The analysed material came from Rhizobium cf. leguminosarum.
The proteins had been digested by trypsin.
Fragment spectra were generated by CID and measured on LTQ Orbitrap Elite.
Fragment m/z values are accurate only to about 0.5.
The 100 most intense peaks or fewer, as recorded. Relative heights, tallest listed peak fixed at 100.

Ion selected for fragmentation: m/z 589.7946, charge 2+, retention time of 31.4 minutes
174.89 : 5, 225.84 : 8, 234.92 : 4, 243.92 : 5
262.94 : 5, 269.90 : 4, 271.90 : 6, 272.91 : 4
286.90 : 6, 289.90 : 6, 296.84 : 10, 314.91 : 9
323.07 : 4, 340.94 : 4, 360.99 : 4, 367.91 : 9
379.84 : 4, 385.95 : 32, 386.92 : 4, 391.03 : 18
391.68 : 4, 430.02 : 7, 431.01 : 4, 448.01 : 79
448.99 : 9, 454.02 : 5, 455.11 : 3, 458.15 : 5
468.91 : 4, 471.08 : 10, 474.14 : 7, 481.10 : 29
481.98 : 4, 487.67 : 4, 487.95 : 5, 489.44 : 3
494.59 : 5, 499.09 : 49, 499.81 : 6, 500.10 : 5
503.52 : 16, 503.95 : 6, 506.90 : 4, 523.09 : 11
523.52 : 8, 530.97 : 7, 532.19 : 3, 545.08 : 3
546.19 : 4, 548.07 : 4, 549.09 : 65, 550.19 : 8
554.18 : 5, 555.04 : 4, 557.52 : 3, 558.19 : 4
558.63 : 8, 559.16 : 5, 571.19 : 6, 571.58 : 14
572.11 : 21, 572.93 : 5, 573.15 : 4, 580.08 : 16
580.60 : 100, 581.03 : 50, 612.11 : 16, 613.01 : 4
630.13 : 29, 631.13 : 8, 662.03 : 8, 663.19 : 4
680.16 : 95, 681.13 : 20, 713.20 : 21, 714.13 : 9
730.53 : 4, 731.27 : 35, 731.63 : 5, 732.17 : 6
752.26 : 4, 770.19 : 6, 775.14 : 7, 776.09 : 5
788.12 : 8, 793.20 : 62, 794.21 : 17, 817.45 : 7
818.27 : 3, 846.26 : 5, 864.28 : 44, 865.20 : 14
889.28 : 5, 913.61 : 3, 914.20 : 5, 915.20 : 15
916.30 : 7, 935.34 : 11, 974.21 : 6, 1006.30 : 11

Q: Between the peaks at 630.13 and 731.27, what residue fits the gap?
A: Spacing 101.14 -> threonine (T), residue mass 101.05.

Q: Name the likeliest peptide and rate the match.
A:
* ATAAAIMTGTDR, probability 99%

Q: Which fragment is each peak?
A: [(174.89, "y_1"), (243.92, "b_3"), (289.90, "y_2"), (296.84, "b_4-H2O"), (314.91, "b_4"), (367.91, "b_5-H2O"), (385.95, "b_5"), (386.92, "b_5 13C"), (391.03, "y_3"), (430.02, "y_4-H2O"), (448.01, "y_4"), (448.99, "y_4 13C"), (471.08, "a_6"), (481.10, "b_6-H2O"), (481.98, "b_6-H2O 13C"), (499.09, "b_6"), (503.52, "y_10^2+"), (549.09, "y_5"), (550.19, "y_5 13C"), (580.60, "precursor-H2O^2+"), (612.11, "b_7-H2O"), (613.01, "b_7-H2O 13C"), (630.13, "b_7"), (631.13, "b_7 13C"), (680.16, "y_6"), (681.13, "y_6 13C"), (713.20, "b_8-H2O"), (714.13, "b_8-H2O 13C"), (731.27, "b_8"), (770.19, "b_9-H2O"), (788.12, "b_9"), (793.20, "y_7"), (794.21, "y_7 13C"), (846.26, "y_8-H2O"), (864.28, "y_8"), (865.20, "y_8 13C"), (889.28, "b_10"), (935.34, "y_9"), (1006.30, "y_10")]

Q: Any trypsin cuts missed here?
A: The peptide contains none.

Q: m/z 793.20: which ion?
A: It is y_7 at m/z 793.20: the last 7 residues (IMTGTDR), charge 1+.

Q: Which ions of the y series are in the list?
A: y1, y2, y3, y4, y5, y6, y7, y8, y9 and y10.

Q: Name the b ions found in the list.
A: b3, b4, b5, b6, b7, b8, b9 and b10.